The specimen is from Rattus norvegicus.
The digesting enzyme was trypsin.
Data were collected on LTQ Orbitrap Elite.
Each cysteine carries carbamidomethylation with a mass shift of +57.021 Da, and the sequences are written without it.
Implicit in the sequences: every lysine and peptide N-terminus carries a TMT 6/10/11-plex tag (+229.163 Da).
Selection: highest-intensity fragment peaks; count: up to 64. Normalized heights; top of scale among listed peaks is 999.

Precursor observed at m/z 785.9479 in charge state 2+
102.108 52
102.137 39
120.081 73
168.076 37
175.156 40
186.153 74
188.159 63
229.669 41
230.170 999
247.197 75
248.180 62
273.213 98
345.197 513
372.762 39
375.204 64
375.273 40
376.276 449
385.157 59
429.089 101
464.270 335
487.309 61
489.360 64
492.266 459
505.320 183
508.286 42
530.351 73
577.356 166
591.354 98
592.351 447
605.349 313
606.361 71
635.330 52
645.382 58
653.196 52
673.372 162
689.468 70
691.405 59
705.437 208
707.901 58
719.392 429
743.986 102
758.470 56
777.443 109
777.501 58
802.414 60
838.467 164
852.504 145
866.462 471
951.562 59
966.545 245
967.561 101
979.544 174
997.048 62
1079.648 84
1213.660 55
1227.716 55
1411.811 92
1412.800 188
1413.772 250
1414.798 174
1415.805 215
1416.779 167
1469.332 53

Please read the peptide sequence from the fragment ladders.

A precursor at m/z 785.9479 with charge 2+ means a neutral mass of 1569.881 Da.

For the y series, read from the C-terminus and start from water plus a proton (19.018):
y1 376.276: +357.258 = K(+229.16)
y2 505.320: +129.044 = E
y3 592.351: +87.031 = S
y4 705.437: +113.086 = L/I
y5 852.504: +147.067 = F
y6 966.545: +114.041 = N
Spacing between the final y ion and MH+: 604.34 = residues left unassigned

We read the b series from the N-terminus, starting from a proton (1.007):
b1 345.197: +344.190 = D with the terminal +229.16
b2 492.266: +147.069 = F
b3 605.349: +113.083 = L/I
b4 719.392: +114.043 = N
b5 866.462: +147.070 = F
b6 979.544: +113.082 = L/I
Going from the last b ion to the whole peptide (MH+ minus water): 573.33 = residues left unassigned

The peptide assignment is DFINFISEK, for which the calculated mass is 1569.881 Da. The masses do not tell L from I, so that choice is not read from the ladders.

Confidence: high, 99%
Assignments: [(120.081, "imm(F)"), (230.170, "cleaved tag"), (345.197, "b1"), (375.204, "int(FIN)"), (376.276, "y1"), (464.270, "a2"), (487.309, "y2-H2O"), (492.266, "b2"), (505.320, "y2"), (577.356, "a3"), (592.351, "y3"), (605.349, "b3"), (705.437, "y4"), (719.392, "b4"), (838.467, "a5"), (852.504, "y5"), (866.462, "b5"), (966.545, "y6"), (979.544, "b6")]